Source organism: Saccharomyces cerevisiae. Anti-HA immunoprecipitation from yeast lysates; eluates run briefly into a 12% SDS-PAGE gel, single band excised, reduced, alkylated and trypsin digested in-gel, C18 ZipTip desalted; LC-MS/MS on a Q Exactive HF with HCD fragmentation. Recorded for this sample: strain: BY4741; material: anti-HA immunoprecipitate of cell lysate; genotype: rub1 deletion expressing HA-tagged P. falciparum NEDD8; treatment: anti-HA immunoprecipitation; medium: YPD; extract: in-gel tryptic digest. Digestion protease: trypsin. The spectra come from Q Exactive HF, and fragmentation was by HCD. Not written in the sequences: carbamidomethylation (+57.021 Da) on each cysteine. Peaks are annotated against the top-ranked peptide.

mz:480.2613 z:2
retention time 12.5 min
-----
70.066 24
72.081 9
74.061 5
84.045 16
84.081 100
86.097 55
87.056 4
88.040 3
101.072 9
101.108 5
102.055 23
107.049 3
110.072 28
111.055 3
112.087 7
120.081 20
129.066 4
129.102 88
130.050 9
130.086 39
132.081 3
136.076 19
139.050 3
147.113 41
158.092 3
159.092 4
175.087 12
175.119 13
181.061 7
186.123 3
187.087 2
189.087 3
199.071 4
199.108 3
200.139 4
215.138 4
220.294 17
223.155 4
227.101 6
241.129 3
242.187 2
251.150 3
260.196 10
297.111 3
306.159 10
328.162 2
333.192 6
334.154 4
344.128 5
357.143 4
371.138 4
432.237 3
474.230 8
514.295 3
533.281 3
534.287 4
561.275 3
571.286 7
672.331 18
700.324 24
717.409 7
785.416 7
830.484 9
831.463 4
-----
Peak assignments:
  84.08 Imm-K-NH3
  129.10 y1-H2O
  86.10 Imm-L/I
  147.11 y1
  130.09 y1-NH3
  700.32 b6
  70.07 Imm-P
  102.06 a1
  672.33 a6
  84.05 Imm-E-H2O
  260.20 y2
  830.48 y7
  130.05 b1
  474.23 b4
  112.09 Imm-R-NH3
  571.29 b5
  101.11 Imm-K
  74.06 Imm-T
  199.07 b2-H2O
  189.09 a2
  242.19 y2-H2O
Peptide call: (ac)-SSTRPELK - very high
Modified residues: acetylation on the N-terminus
Chemical formula: C40H70N12O15
Theoretical neutral mass: 958.5084 Da
Mass error: -0.3 ppm
Intensity explained: 65%
Protein: DNA mismatch repair protein MSH2 (MSH2, P25847)
Protein's organism: Saccharomyces cerevisiae